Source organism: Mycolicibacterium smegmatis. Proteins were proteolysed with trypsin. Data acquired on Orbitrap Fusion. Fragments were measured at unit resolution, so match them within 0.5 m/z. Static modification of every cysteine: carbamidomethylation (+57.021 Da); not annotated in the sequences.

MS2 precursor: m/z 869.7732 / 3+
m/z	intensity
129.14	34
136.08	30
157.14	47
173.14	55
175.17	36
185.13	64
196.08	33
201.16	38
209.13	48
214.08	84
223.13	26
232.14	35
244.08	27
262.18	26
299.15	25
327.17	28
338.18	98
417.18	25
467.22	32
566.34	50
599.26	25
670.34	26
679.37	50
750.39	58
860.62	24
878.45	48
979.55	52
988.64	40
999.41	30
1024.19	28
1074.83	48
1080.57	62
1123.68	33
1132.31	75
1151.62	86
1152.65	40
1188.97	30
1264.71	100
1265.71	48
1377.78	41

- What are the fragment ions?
    175.17 y1 +R
  338.18 y2 +Y
  467.22 y3 +E
  566.34 y4 +V
  679.37 y5 +I
  750.39 y6 +A
  878.45 y7 +Q
  979.55 y8 +T
  1080.57 y9 +T
  1151.62 y10 +A
  1264.71 y11 +L
  1377.78 y12 +I
  988.64 y17++
  1024.19 y18++ +A
  1074.83 y19++ +T
  1132.31 y20++ +D
  1188.97 y21++ +L
  232.14 b3 +GSS
  157.14 y1-H2O
  860.62 y7-H2O
  214.08 b3-H2O
  327.17 b4-H2O
  136.08 imm Y
  1152.65 y10 13C
  1265.71 y11 13C

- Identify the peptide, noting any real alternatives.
  1) GSSLDTAFNEAHILATTQAIVEYR (confidence 0.99)

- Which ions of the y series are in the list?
  y1, y2, y3, y4, y5, y6, y7, y8, y9, y10, y11, y12, y17, y18, y19, y20 and y21.